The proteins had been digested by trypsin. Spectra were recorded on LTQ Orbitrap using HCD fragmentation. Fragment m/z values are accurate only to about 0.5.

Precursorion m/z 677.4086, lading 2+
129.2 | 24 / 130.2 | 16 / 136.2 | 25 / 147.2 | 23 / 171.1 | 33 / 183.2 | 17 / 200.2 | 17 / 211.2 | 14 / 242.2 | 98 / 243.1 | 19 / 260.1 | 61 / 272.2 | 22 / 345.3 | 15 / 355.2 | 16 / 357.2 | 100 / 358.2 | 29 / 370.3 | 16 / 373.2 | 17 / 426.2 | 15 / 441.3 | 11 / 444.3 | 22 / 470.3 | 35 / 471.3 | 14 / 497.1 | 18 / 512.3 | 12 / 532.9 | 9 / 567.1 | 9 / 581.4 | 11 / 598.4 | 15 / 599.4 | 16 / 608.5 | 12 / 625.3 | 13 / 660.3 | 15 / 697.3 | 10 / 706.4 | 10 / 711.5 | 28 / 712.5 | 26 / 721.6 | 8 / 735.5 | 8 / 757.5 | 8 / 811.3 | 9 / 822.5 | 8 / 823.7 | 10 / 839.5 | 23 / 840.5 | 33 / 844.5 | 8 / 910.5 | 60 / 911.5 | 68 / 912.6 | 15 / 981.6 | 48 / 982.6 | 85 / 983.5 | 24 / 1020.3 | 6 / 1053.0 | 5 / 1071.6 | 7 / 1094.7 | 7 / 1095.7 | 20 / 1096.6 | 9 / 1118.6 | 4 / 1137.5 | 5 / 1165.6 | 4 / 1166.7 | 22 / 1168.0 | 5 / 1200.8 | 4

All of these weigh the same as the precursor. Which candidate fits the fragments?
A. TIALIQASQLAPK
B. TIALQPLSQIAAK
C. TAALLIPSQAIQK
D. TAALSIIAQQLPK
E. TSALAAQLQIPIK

Final answer: E, TSALAAQLQIPIK. Matching the b and y ions to the spectrum gives 4 for A, 1 for B, 3 for C, 4 for D and 13 for E.

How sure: 95%
Annotated peaks:
* 147.2 = y1
* 357.2 = y3
* 470.3 = y4
* 598.4 = y5
* 711.5 = y6
* 839.5 = y7
* 910.5 = y8
* 981.6 = y9
* 1165.6 = y11
* 373.2 = b4
* 444.3 = b5
* 129.2 = y1-H2O
* 581.4 = y5-NH3
* 822.5 = y7-NH3
* 171.1 = b2-H2O
* 355.2 = b4-H2O
* 426.2 = b5-H2O
* 625.3 = b7-H2O
* 345.3 = a4
* 242.2 = b3-H2O or y2-H2O
* 260.1 = b3 or y2
* 358.2 = y3 iso1
* 471.3 = y4 iso1